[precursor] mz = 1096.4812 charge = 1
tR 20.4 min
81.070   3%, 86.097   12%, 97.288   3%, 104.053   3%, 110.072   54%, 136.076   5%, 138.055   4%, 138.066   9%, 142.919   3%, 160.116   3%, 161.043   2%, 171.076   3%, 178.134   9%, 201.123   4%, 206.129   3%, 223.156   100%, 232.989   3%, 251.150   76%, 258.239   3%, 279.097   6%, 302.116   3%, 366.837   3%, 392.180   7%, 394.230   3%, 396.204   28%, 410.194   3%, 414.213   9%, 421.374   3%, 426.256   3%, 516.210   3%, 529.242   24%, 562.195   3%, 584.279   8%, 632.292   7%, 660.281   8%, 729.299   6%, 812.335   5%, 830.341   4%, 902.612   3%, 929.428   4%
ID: HIYDMSTVM, highly likely, 95%
Mods: none
Molecular formula: C47H73N11O15S2
Monoisotopic mass: 1095.4729 Da
Intensity explained: 73%
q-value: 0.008
Protein: Splicing factor 3B subunit 2 (SF3B2, Q13435)
Stretches of unproven order: H1-I2, S6-M9
Fragment annotation:
b2+ +HI 251.150
b3+ +Y 414.213
b4+ +D 529.242
b5+ +M 660.281
b6-H2O+ 729.299
b7-H2O+ 830.341
b8-H2O+ 929.428
a2+ 223.156
int. TV 201.123
int. YD 279.097
int. IYD 392.180
imm(L/I) 86.097
imm(M) 104.053
imm(H) 110.072
imm(Y) 136.076

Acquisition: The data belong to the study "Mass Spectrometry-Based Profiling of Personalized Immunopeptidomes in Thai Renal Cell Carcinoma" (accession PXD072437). Origin (species): Homo sapiens. Tissue pulverised and lysed; HLA class I complexes immunopurified with W6/32 antibody on Protein G; peptides eluted in 10% acetic acid; offline RP-HPLC into 11 pooled fractions; nano LC-MS/MS on Q Exactive, label-free. The sample: material: kidney tumour tissue; clinical group: renal cell carcinoma; extract: HLA class I immunopeptides (W6/32 immunoprecipitation); fraction: 3. Digestion enzyme: none used. The instrument was Q Exactive HF.